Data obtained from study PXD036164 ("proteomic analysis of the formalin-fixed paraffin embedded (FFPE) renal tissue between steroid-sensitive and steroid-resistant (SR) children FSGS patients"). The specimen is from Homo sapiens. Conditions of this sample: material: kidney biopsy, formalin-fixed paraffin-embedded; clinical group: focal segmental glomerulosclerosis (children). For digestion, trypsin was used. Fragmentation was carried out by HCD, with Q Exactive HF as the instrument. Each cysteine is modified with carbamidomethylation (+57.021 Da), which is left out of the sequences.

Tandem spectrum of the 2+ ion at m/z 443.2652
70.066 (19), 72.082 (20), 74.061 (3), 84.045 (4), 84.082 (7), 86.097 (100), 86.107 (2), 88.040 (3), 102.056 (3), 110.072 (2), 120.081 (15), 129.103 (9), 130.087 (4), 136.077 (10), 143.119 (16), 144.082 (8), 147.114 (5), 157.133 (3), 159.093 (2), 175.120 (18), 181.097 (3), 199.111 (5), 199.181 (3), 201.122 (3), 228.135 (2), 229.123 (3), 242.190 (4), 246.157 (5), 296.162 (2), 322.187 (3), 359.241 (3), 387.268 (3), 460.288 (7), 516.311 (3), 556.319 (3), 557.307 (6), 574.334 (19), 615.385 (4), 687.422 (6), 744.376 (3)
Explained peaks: 175.120 y_1 +R, 246.157 y_2 +A, 359.241 y_3 +L, 460.288 y_4 +T, 574.334 y_5 +N, 687.422 y_6 +L, 199.111 b_2 +(fo)-VA, 556.319 y_5-H2O, 557.307 y_5-NH3, 181.097 b_2-H2O, 228.135 int LN, 72.082 imm V, 74.061 imm T, 86.097 imm L/I
Top candidate: (fo)-VALNTLAR, probability 85%
Mods: formylation on the N-terminus; Theoretical neutral mass: 884.5080 Da; Intensity explained: 58%; Species: Homo sapiens; Residues the ladder does not order: V1-A2